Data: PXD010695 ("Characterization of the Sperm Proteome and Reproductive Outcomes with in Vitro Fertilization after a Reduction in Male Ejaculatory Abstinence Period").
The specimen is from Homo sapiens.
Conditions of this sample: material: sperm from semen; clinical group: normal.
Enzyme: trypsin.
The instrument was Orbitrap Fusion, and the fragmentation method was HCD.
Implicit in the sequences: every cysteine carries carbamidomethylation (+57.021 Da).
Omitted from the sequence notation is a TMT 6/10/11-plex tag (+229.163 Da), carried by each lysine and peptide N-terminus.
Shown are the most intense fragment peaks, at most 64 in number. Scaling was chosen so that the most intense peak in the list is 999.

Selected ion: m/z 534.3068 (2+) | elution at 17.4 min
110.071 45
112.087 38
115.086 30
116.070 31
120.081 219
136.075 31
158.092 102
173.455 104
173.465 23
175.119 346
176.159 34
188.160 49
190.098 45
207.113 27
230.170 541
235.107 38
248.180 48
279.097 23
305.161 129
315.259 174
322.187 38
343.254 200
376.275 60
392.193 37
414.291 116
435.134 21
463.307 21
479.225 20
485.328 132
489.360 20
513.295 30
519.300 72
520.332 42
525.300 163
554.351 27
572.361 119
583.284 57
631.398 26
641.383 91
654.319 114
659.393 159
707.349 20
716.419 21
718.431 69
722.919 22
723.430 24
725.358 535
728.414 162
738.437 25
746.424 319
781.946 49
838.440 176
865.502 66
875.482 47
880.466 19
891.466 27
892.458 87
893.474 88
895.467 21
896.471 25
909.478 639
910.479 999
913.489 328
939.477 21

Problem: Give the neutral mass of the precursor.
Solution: By the relation M = (m/z − 1.00728) × 2, M is 1066.599 Da.

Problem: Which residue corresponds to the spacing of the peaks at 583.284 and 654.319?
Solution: The two peaks differ by 71.035; this matches alanine (A), residue mass 71.037.

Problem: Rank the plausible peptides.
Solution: IAASSSFR
Certainty: 0.99

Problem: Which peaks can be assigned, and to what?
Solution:
112.09 → imm(R-NH3)
120.08 → imm(F)
158.09 → y1-NH3
175.12 → y1
207.11 → SF-CO internal
230.17 → whole tag
235.11 → SF internal
305.16 → y2-NH3
315.26 → a1
322.19 → y2
343.25 → b1
392.19 → y3-NH3
414.29 → b2
479.23 → y4-NH3
485.33 → b3
525.30 → precursor-H2O^2
554.35 → b4-H2O
572.36 → b4
583.28 → y5
631.40 → a5
641.38 → b5-H2O
654.32 → y6
659.39 → b5
707.35 → y7-H2O
718.43 → a6
725.36 → y7
728.41 → b6-H2O
746.42 → b6
875.48 → b7-H2O

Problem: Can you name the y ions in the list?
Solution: y1, y2, y5, y6 and y7.